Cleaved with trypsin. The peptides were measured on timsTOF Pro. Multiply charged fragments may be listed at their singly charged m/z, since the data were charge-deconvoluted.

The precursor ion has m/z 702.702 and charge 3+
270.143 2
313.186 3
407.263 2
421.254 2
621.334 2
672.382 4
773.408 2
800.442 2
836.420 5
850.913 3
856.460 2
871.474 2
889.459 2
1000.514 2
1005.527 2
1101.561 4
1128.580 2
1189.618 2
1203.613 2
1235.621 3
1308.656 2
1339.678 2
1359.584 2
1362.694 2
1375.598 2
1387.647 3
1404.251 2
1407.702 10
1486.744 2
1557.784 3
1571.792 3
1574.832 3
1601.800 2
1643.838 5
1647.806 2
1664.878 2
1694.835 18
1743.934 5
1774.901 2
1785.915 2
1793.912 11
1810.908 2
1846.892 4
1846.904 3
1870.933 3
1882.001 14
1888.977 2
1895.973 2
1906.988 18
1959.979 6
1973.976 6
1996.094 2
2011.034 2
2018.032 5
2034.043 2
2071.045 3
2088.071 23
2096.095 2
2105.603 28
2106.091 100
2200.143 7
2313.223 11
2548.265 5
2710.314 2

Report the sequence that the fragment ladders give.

Precursor at m/z 702.702 and 3+, hence neutral mass 2105.084 Da.

y ions, from the C-terminus, starting at water plus a proton (19.018):
y ion 407.263: +388.245 = a stretch that the mass alone does not identify
y ion 672.382: +265.119 = a gap, perhaps H + Q
y ion 800.442: +128.060 = Q
y ion 871.474: +71.032 = A
y ion 1000.514: +129.040 = E
y ion 1101.561: +101.047 = T
y ion 1339.678: +238.117 = a gap, perhaps H + T
y ion 1486.744: +147.066 = F
y ion 1557.784: +71.040 = A
y ion 1694.835: +137.051 = H
y ion 1793.912: +99.077 = V
y ion 1906.988: +113.076 = L/I
How far from the last y ion to MH+? 199.10 = a gap, perhaps A + Q

The b ladder begins at 1.007 (a proton) and is read from the N-terminus:
b ion 313.186: +312.179 = a stretch that the mass alone does not identify
b ion 1005.527: +692.341 = a stretch that the mass alone does not identify
b ion 1235.621: +230.094 = a gap, perhaps E + T, or M + V
b ion 1571.792: +336.171 = a stretch that the mass alone does not identify
b ion 1846.904: +275.112 = a gap, perhaps F + Q, or K + M(+15.99), or M(+15.99) + Q
b ion 1959.979: +113.075 = L/I
Going from the last b ion to the whole peptide (MH+ minus water): 128.10 = K

Across the two ladders, b 1571.792 to the complement of y 672.382: 137.08 = H
Across the two ladders, b 1571.792 to the complement of y 407.263: 128.04 = Q
Across the two ladders, b 1846.904 to the complement of y 407.263: 147.07 = F

Together the steps give [199.10 Da]LVHAF[238.117 Da]TEAQHQFLK, with each open stretch written as its mass. L = Leu or Ile.

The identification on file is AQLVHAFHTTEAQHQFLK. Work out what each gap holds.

The gap of 199.10 is AQ, calculated 199.096.
The gap of 238.117 is HT, calculated 238.107.
Peptide mass: 2105.081 Da (calculated).

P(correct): 99%
Peak assignments: 313.186 b3; 407.263 y3; 421.254 internal-LVHA; 672.382 y5; 800.442 y6; 871.474 y7; 1000.514 y8; 1005.527 b9; 1101.561 y9; 1235.621 b11; 1339.678 y11; 1486.744 y12; 1557.784 y13; 1571.792 b14; 1694.835 y14; 1793.912 y15; 1846.904 b16; 1888.977 y16-H2O; 1906.988 y16; 1959.979 b17; 2018.032 y17-NH3; 2106.091 parent